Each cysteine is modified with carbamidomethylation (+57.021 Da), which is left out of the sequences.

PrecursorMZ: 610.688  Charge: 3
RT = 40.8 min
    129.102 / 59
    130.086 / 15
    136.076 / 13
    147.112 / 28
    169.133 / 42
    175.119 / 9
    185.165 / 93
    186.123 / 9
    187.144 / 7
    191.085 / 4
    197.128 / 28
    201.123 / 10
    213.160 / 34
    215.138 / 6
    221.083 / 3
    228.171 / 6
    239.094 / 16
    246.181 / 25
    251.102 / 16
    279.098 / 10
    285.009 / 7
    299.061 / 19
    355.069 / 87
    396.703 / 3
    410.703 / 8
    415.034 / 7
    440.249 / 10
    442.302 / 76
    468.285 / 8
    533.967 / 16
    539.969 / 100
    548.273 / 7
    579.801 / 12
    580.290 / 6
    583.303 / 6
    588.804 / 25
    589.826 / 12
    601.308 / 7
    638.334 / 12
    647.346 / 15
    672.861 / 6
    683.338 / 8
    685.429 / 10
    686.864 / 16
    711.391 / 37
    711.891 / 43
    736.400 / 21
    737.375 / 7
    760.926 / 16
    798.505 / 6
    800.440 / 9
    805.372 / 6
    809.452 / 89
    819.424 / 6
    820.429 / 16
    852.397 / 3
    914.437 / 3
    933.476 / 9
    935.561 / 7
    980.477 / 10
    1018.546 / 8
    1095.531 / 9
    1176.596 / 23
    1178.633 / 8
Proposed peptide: IVPVKDAGDHIKDPVVK - very high
Modified residues: none | Chemical formula: C83H140N22O24 | Precursor neutral mass: 1829.042 Da | Order not fixed by the main ion series: I1-V2, A7-D9, K12-D13, P14-V15
Peak assignments:
129.102 y1-H2O
130.086 y1-NH3
147.112 y1
185.165 a2
213.160 b2
228.171 y2-H2O
246.181 y2
440.249 int(PVKD)
442.302 y4
468.285 y8++
539.969 y15+++
589.826 y11++
638.334 y12-H2O++
647.346 y12++
685.429 y6
711.391 y13++
711.891 y13++ 13C
760.926 y14++
798.505 y7
800.440 y15-H2O++
809.452 y15++
935.561 y8

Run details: Proteins were proteolysed with trypsin.